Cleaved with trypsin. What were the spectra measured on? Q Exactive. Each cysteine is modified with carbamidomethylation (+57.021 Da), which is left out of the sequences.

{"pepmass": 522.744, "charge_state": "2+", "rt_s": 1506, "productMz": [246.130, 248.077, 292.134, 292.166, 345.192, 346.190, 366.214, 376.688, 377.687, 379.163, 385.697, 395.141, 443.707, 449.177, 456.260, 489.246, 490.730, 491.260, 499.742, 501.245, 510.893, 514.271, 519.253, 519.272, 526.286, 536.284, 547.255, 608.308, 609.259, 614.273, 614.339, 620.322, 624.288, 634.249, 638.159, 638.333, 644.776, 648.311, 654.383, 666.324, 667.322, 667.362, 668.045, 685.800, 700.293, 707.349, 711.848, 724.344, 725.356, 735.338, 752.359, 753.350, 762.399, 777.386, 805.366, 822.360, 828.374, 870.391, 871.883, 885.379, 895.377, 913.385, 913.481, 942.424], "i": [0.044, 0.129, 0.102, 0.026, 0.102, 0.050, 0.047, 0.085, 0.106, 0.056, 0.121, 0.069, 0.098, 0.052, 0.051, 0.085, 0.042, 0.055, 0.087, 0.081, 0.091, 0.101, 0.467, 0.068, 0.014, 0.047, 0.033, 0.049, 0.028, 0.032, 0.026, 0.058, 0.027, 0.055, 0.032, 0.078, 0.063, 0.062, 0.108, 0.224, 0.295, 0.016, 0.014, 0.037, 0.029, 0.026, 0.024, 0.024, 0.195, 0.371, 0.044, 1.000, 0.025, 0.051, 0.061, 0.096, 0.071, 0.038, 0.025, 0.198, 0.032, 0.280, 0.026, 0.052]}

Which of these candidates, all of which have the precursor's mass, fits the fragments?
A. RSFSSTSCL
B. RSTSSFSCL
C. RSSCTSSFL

Option: B; peptide: RSTSSFSCL. Matched b and y fragment ions: 5 for A, 8 for B and 1 for C.

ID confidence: 0.98
Labelled peaks: y2 (292.134), y3 (379.163), y6 (700.293), b3 (345.192), b5 (519.253), b6 (666.324), b7 (753.350), b8 (913.385), b5-H2O (501.245), b6-H2O (648.311), b7-H2O (735.338), b8-H2O (895.377), a5 (491.260), a7 (725.356), int FSC (395.141)